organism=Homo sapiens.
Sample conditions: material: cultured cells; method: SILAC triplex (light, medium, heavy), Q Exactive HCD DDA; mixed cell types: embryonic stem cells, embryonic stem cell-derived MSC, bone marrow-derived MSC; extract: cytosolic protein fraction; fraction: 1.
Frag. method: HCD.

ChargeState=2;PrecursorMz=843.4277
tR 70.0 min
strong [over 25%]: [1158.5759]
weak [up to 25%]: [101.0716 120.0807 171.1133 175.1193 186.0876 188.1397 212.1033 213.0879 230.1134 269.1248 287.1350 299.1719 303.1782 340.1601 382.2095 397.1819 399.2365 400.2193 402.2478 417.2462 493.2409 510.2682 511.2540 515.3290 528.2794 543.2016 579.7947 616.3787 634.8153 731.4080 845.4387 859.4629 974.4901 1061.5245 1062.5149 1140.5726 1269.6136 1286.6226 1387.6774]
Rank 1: LGQTQPSDQDTLVQR (0.99)
Elemental formula: C69H116N22O27 | Calculated monoisotopic mass: 1684.8380 Da | Mass error: +1.7 ppm | Intensity explained: 87% | Backbone bonds with an ion: 13 of 14 | From protein: PDZ and LIM domain protein 5 (PDLIM5, Q96HC4) | Protein positions: 393-407
Fragment matches:
Q immonium	101.0716
b2	171.1133
y1	175.1193
internal-GQ	186.0876
internal-QT-H2O	212.1033
internal-QT	230.1134
internal-GQT-H2O	269.1248
internal-GQT	287.1350
b3	299.1719
y2	303.1782
b4-H2O	382.2095
b4	400.2193
y3	402.2478
b5-H2O	510.2682
b5-NH3	511.2540
y4	515.3290
b5	528.2794
internal-PSDQD	543.2016
y10^2+	579.7947
y5	616.3787
y11-H2O^2+	634.8153
y6	731.4080
y7	859.4629
y8	974.4901
y9	1061.5245
y10-H2O	1140.5726
y10	1158.5759
y11-NH3	1269.6136
y11	1286.6226
y12	1387.6774